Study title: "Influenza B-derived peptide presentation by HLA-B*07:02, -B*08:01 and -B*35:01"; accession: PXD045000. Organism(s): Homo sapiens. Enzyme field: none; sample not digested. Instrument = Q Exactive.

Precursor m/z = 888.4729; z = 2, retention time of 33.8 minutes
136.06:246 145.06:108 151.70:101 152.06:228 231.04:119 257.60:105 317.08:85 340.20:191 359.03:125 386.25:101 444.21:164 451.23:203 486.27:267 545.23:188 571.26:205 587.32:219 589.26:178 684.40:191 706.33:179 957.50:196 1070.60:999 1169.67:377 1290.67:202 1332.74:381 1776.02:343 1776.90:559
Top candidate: GDLGTYVINKQTPNKQ (very likely)
PTMs: none; Mass error: +5.6 ppm; Share of listed intensity explained: 55%; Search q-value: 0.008; Protein match: Frataxin, mitochondrial (FXN, Q16595); Protein positions: 138-153; Order taken from the database: G1-T5, N9-Q11, P13-Q16
Peaks accounted for: 486.27 = y4; 587.32 = y5; 957.50 = y8; 1070.60 = y9; 1169.67 = y10; 1332.74 = y11; 444.21 = b5; 706.33 = b7; 1290.67 = b12; 589.26 = b6-H2O; 145.06 = a2; 340.20 = int PNK